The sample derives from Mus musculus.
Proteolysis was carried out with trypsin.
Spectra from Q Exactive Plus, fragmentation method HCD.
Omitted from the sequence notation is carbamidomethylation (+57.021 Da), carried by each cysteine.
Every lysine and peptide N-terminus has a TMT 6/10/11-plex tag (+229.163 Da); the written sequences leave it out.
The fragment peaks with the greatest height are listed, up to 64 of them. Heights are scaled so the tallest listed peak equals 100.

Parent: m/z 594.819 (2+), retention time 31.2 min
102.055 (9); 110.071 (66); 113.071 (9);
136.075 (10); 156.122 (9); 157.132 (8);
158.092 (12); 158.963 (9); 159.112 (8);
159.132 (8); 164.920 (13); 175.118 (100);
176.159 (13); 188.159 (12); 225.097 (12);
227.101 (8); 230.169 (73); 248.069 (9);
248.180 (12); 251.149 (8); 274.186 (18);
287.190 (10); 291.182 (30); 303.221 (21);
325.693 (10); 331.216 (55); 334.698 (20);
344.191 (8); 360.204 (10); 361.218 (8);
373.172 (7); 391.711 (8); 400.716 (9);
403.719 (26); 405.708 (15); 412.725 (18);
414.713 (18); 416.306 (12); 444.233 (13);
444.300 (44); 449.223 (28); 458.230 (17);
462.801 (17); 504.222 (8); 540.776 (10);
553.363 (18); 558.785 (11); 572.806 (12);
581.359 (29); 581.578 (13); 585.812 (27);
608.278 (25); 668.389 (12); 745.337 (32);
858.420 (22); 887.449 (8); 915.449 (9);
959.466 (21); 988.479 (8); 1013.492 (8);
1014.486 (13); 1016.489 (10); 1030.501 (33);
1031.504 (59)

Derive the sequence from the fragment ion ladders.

Precursor m/z = 594.819, charge = 2+, neutral mass = 1187.623 Da.

Stepping through the y ions from the C-terminus, beginning from water plus a proton (19.018):
y1 175.118: +156.100 = R
y2 274.186: +99.068 = V
y3 361.218: +87.032 = S
y5 608.278: +247.060 = perhaps C(+57.02) + S (order unknown)
y6 745.337: +137.059 = H
y7 858.420: +113.083 = L/I
Between the last y ion and the whole peptide (MH+): 330.21 = T with the terminal +229.16

b fragments, read from the N-terminus, starting with one proton (1.007):
b1 331.216: +330.209 = T with the terminal +229.16
b2 444.300: +113.084 = L/I
b3 581.359: +137.059 = H
b4 668.389: +87.030 = S
b6 915.449: +247.060 = perhaps C(+57.02) + S (order unknown)
From the last b ion to the whole peptide (MH+, less water): 255.17 = perhaps R + V (order unknown)

Across the two ladders, b 668.389 to the complement of y 361.218: 160.03 = C(+57.02)

TLHSCSVR matches; calculated mass 1187.628 Da. The steps do not tell L from I, so the letters chosen there are not shown by the ladders.

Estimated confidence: confident
Peak identities: y1 (175.118), y2 (274.186), y3 (361.218), y5 (608.278), y6 (745.337), y6^2 (373.172), y7 (858.420), b1 (331.216), b2 (444.300), b3 (581.359), b4 (668.389), b4^2 (334.698), b5^2 (414.713), b6 (915.449), b6^2 (458.230), y1-NH3 (158.092), y3-NH3 (344.191), y4-NH3 (504.222), b4-H2O^2 (325.693), b5-H2O^2 (405.708), b6-H2O^2 (449.223), a1 (303.221), a2 (416.306), a3 (553.363), parent-H2O^2 (585.812), int(HS) (225.097), int(SC) (248.069), int(LH) (251.149), imm(H) (110.071), intact tag (230.169)